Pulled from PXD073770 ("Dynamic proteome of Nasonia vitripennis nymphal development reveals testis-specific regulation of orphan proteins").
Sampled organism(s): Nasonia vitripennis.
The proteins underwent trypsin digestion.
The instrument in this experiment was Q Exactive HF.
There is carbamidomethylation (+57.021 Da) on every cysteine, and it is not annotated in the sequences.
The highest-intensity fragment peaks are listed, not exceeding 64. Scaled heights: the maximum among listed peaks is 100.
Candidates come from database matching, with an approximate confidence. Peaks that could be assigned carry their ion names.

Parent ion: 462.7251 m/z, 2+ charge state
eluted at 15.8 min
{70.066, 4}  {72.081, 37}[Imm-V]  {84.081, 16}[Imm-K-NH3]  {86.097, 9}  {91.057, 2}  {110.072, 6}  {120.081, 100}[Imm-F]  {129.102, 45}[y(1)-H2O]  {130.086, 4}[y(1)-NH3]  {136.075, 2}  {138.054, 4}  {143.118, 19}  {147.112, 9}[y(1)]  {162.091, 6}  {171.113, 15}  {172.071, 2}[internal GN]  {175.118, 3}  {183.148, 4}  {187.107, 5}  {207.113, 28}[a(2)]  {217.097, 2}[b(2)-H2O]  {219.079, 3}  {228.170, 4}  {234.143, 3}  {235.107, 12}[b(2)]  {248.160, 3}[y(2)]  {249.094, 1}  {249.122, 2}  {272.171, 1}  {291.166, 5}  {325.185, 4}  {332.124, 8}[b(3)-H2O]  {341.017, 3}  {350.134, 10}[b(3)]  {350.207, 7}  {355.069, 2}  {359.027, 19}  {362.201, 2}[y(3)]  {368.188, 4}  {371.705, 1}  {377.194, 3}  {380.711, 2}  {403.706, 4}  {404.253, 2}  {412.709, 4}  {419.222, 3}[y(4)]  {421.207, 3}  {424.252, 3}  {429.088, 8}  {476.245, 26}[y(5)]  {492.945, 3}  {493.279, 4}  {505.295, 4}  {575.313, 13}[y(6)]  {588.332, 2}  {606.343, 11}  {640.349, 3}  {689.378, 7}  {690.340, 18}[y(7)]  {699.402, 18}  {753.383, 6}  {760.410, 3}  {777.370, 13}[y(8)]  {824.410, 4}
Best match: FSDVGGNTK 99%
PTMs: none
Calculated mass: 923.4349 Da
Error: +0.9 ppm
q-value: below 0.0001
Observed mass: 923.436 Da
Residues whose order the peaks leave open: none
Further peaks fit a co-eluting peptide: VAM[+15.9949]TTLGSK/2 at m/z 462.25, with b(2) 171.113, y(2) 234.143, y(3) 291.166, y(5) 505.295, y(6) 606.343, y(7) 753.383